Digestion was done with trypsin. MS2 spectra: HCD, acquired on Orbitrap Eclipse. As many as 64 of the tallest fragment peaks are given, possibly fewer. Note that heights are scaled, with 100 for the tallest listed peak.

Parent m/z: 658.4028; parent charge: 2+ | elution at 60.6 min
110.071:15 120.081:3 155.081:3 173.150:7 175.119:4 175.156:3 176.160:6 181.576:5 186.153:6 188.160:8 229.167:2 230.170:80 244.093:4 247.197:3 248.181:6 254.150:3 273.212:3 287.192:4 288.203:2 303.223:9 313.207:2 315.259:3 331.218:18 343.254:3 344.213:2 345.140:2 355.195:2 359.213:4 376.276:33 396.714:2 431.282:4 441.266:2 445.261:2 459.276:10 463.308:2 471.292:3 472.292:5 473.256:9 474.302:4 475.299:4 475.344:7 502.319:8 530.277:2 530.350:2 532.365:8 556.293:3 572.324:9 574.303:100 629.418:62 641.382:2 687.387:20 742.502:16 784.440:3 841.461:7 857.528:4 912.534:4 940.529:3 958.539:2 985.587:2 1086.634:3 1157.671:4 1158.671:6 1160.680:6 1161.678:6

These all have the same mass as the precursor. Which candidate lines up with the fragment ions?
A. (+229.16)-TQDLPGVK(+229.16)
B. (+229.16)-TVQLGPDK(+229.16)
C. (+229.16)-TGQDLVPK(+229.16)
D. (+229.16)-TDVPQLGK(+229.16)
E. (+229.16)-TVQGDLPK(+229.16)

It is A, (+229.16)-TQDLPGVK(+229.16). b and y ions that find a matching peak: 14 for A, 4 for B, 4 for C, 4 for D and 4 for E.

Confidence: confident, 99%
Matched peaks: 155.08 = int(PG) | 230.17 = whole tag | 244.09 = int(QD) | 254.15 = int(PGV) | 303.22 = a1 | 331.22 = b1 | 376.28 = y1 | 431.28 = a2 | 441.27 = b2-H2O | 459.28 = b2 | 475.34 = y2 | 532.37 = y3 | 556.29 = b3-H2O | 574.30 = b3 | 629.42 = y4 | 687.39 = b4 | 742.50 = y5 | 784.44 = b5 | 841.46 = b6 | 857.53 = y6 | 912.53 = a7 | 940.53 = b7 | 985.59 = y7